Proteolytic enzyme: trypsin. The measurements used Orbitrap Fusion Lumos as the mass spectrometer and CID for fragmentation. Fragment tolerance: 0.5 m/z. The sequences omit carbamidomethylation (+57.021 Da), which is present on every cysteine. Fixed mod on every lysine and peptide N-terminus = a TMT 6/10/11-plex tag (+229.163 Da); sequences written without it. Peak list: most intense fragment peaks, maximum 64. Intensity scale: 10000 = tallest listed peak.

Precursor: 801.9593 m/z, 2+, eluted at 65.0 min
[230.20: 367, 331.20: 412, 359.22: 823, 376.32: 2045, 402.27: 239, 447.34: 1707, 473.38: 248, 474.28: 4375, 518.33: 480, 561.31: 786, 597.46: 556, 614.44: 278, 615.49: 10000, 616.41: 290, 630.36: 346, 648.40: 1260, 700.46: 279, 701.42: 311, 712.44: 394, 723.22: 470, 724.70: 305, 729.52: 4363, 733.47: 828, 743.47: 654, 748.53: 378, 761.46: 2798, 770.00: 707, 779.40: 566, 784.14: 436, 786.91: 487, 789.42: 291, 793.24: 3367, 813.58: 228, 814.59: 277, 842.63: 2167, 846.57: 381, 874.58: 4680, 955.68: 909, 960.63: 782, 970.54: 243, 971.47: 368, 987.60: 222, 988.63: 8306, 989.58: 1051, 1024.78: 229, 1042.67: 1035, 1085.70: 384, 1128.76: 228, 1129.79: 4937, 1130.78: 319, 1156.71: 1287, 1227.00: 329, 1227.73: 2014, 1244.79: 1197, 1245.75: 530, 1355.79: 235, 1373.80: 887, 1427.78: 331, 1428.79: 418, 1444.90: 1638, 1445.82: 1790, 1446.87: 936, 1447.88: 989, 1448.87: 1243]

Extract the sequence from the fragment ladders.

The precursor sits at m/z 801.9593 with charge 2+, so the neutral mass is 1601.904 Da.

Start at 19.018 (water plus a proton) and follow the y series from the C-terminus:
y1 376.32: +357.30 = K(+229.16)
y2 447.34: +71.02 = A
y3 518.33: +70.99 = A
y4 615.49: +97.16 = P
y5 729.52: +114.03 = N
y6 842.63: +113.11 = L/I
y7 955.68: +113.05 = L/I
y8 1042.67: +86.99 = S
y9 1129.79: +87.12 = S
y10 1244.79: +115.00 = D
Last y ion to MH+: 358.12 = E with the terminal +229.16

b series, N-terminal residue first, counted from a proton (1.007):
b1 359.22: +358.21 = E with the terminal +229.16
b2 474.28: +115.06 = D
b3 561.31: +87.03 = S
b4 648.40: +87.09 = S
b5 761.46: +113.06 = L/I
b6 874.58: +113.12 = L/I
b7 988.63: +114.05 = N
b8 1085.70: +97.07 = P
b9 1156.71: +71.01 = A
b10 1227.73: +71.02 = A
Interval from the last b ion to the full peptide (MH+ less H2O): 357.17 = K(+229.16)

Assigned peptide EDSSLLNPAAK, theoretical mass 1601.903 Da. The ladders do not distinguish L from I.

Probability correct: 0.99
Interpreted peaks: [(376.32, "y1"), (447.34, "y2"), (518.33, "y3"), (615.49, "y4"), (729.52, "y5"), (842.63, "y6"), (955.68, "y7"), (1042.67, "y8"), (1129.79, "y9"), (1244.79, "y10"), (359.22, "b1"), (474.28, "b2"), (561.31, "b3"), (648.40, "b4"), (761.46, "b5"), (874.58, "b6"), (988.63, "b7"), (1085.70, "b8"), (1156.71, "b9"), (1227.73, "b10"), (597.46, "y4-H2O"), (712.44, "y5-NH3"), (1024.78, "y8-H2O"), (630.36, "b4-H2O"), (743.47, "b5-H2O"), (970.54, "b7-H2O"), (971.47, "b7-NH3"), (331.20, "a1"), (733.47, "a5"), (846.57, "a6"), (960.63, "a7"), (1128.76, "a9"), (793.24, "precursor-H2O++"), (616.41, "y4 13C"), (989.58, "b7 13C"), (1130.78, "y9 13C"), (1245.75, "y10 13C")]